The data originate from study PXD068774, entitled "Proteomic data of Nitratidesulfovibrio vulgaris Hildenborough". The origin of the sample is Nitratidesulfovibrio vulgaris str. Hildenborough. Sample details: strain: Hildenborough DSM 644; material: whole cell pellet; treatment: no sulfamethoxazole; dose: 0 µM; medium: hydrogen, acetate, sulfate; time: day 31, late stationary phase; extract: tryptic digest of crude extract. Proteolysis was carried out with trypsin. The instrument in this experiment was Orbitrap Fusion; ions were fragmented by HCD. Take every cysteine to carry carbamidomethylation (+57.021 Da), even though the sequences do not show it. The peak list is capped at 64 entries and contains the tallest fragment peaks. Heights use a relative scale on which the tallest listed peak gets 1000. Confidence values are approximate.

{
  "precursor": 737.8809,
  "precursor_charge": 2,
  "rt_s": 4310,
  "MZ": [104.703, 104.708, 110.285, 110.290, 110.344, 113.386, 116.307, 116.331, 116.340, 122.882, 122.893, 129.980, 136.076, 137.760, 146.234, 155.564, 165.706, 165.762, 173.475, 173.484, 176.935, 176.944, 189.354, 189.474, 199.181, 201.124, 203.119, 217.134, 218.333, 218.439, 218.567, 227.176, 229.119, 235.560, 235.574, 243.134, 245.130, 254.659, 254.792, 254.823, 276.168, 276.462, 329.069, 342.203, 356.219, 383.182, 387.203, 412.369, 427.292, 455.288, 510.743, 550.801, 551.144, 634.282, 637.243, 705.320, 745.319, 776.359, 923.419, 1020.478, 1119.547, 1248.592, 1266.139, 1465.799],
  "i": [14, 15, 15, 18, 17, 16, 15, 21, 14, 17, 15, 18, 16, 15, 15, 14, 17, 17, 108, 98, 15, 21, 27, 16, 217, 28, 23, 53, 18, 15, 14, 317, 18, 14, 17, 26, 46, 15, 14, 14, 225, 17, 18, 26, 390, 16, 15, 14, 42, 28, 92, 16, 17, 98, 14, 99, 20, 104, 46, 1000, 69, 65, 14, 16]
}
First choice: LLEVPFAAGEGDTR
Certainty: 99%
Mass error: +0.6 ppm
Explained intensity: 77%
Protein: Peptidase, M16 family (DVU_0941, Q72DI8)
Location: 261-274
Protein's organism: Nitratidesulfovibrio vulgaris
Residues the ladder does not order: G9-D12, T13-R14
Peaks accounted for:
a2	199.181
int(EV-CO)	201.124
int(PF-CO)	217.134
b2	227.176
int(EV)	229.119
int(LE)	243.134
int(PF)	245.130
y2	276.168
int(LEV)	342.203
b3	356.219
int(PFAA)	387.203
a4	427.292
b4	455.288
y10++	510.743
y6	634.282
y7	705.320
y8	776.359
y9	923.419
y10	1020.478
y11	1119.547
y12	1248.592